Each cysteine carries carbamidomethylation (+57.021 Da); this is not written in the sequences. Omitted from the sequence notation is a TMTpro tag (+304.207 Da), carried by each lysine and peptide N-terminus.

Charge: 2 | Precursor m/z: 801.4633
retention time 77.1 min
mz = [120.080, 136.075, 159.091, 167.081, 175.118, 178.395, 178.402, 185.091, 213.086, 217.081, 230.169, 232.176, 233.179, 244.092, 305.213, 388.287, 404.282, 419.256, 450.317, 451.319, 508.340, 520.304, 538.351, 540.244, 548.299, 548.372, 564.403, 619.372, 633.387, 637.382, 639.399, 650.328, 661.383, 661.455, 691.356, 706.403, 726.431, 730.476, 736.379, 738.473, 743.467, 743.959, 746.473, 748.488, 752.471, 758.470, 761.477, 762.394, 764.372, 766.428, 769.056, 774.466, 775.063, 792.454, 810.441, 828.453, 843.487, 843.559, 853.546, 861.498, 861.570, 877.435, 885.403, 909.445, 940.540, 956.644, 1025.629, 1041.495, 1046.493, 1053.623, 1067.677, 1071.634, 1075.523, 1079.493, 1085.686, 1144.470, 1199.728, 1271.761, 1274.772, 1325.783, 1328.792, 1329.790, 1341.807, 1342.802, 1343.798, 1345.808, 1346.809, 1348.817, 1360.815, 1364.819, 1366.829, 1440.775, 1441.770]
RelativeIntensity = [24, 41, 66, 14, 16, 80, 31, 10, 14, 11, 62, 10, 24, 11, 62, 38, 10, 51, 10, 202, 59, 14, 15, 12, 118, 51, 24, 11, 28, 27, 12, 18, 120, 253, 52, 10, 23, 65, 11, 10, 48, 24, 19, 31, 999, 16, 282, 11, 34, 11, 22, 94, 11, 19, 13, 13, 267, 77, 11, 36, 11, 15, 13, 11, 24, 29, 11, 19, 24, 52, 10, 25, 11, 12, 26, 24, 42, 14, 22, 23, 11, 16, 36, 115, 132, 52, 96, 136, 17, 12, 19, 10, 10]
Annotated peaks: 451.319 [y1]; 564.403 [y2]; 661.455 [y3]; 828.453 [y4]; 419.256 [b1]; 548.299 [b2]; 661.383 [b3]; 774.466 [b4]; 730.476 [y4-H3PO4]; 810.441 [y4-H2O]; 843.559 [y5-H3PO4]; 956.644 [y6-H3PO4]; 1085.686 [y7-H3PO4]; 843.487 [b5-H3PO4]; 940.540 [b6-H3PO4]; 1053.623 [b7-H3PO4]; 520.304 [a2]; 633.387 [a3]; 746.473 [a4]; 752.471 [prec-H3PO4^2]; 792.454 [prec-H2O^2]; 305.213 [tag ion]
Best match: NELLS[Phospho]PLK
Match probability: 99%
PTMs: phosphorylation on S5
Calculated monoisotopic mass: 1600.9087 Da
Precursor error: +2.1 ppm
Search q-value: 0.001
Protein's organism: Homo sapiens
Residues whose order the peaks leave open: none

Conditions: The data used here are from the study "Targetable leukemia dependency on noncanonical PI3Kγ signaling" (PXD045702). Species sampled: Homo sapiens. Conditions of this sample: extract: phosphopeptide enrichment (Fe-NTA). Protease for the digest: trypsin. Fragmentation: HCD; instrument: Orbitrap Fusion Lumos.